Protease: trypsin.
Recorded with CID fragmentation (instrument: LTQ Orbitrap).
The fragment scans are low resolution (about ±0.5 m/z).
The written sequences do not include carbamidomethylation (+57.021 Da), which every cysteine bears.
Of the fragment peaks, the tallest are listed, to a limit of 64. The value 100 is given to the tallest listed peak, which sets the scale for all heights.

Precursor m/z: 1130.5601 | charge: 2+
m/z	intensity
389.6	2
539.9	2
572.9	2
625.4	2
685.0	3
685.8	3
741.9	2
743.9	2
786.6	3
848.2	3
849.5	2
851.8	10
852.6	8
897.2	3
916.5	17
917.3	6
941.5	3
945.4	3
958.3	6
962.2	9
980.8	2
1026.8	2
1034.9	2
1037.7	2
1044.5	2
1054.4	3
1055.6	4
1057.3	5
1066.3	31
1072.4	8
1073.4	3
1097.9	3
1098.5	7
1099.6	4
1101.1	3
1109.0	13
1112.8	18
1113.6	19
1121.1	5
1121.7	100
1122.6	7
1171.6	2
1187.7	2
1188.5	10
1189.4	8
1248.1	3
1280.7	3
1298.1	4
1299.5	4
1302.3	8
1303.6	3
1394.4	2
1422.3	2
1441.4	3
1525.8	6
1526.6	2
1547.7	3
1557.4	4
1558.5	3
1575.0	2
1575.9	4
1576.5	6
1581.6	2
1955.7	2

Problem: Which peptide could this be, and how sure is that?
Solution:
1. EGLEEMLRNPENYPQATIR (confidence 99%)

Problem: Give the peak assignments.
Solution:
848.2,y7
962.2,y8
1188.5,y10
1302.3,y11
851.8,y14^2
916.5,y15^2
980.8,y16^2
1066.3,y18^2
958.3,b8
1072.4,b9
945.4,y8-NH3
539.9,b5-H2O
941.5,b8-NH3
1054.4,b9-H2O
1394.4,b12-H2O
1557.4,b13-H2O
1955.7,b17-NH3
1121.7,prec-H2O^2
1189.4,y10 isotope

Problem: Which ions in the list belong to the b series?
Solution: b8 and b9.

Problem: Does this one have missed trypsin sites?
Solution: 1, C-terminal to R8.